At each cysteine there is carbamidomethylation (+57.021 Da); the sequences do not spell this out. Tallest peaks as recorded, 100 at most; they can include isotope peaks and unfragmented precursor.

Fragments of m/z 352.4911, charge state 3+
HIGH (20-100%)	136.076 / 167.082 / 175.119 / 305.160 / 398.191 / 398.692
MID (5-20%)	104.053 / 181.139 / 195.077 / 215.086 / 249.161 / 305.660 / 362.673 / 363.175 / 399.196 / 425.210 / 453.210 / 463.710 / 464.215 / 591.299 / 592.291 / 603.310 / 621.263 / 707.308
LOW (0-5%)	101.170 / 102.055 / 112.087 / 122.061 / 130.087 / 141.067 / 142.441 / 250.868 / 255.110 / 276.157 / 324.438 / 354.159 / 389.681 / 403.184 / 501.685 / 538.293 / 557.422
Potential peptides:
- EMADRYDR (confidence 99%)
Mods: none | Elemental formula: C42H66N14O16S | Theoretical neutral mass: 1054.4502 Da | Explained intensity: 62% | Protein: CTP synthase 1 (CTPS1, P17812) | Organism: Homo sapiens
Labelled peaks:
a1: 102.055
M immonium: 104.053
R-NH3 immonium: 112.087
Y immonium: 136.076
y1: 175.119
y4++: 305.160
y4++ M+1: 305.660
y5-NH3++: 354.159
y5++: 362.673
y5++ M+1: 363.175
y6-NH3++: 389.681
y6++: 398.191
y6++ M+1: 398.692
y6++ M+2: 399.196
y3: 453.210
y7++: 463.710
y7++ M+1: 464.215
y4-H2O: 591.299
y5-NH3: 707.308

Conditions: Species of origin: Homo sapiens. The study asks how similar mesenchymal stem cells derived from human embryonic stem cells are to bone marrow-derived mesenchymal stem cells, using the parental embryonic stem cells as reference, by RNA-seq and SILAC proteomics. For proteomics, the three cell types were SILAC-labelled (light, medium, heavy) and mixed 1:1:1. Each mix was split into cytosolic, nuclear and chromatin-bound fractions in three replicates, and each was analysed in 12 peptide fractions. Experimental condition: material: cultured cells; method: SILAC triplex (light, medium, heavy), Q Exactive HCD DDA; mixed cell types: embryonic stem cells, embryonic stem cell-derived MSC, bone marrow-derived MSC; extract: cytosolic protein fraction; fraction: 1. Proteins were subjected to digestion with trypsin. Tandem mass spectra were obtained by HCD.